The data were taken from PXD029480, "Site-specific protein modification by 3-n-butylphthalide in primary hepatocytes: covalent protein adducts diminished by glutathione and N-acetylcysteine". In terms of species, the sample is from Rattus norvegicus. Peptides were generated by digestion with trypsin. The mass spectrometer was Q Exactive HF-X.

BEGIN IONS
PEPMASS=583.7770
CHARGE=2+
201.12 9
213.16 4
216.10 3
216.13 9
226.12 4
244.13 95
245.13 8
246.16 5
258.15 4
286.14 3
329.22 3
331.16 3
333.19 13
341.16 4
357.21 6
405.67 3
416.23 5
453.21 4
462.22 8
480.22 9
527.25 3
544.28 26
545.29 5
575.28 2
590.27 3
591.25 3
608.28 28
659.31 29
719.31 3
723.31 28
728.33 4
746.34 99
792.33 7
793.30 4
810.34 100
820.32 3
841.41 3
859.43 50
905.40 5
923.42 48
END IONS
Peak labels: 246.16: y2; 333.19: y3; 480.22: y4; 608.28: y5; 723.31: y6; 810.34: y7; 405.67: y7++; 923.42: y8; 462.22: y8++; 244.13: b3; 357.21: b4; 544.28: y5-CH4SO; 590.27: y5-H2O; 591.25: y5-NH3; 659.31: y6-CH4SO; 746.34: y7-CH4SO; 792.33: y7-H2O; 793.30: y7-NH3; 859.43: y8-CH4SO; 905.40: y8-H2O; 453.21: y8-H2O++; 226.12: b3-H2O; 216.13: a3; 329.22: a4; 213.16: internal VL
Sequence: SGVLSDQM[+15.9949]SAR 99%
Chemical formula: C45H79N15O19S; Theoretical neutral mass: 1165.5397 Da; Error: -0.2 ppm; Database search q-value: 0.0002; Protein match: Solute carrier family 37 member 4 (Slc37a4, A0A0G2JTY3); Organism: Rattus norvegicus; Precursor neutral mass: 1165.539 Da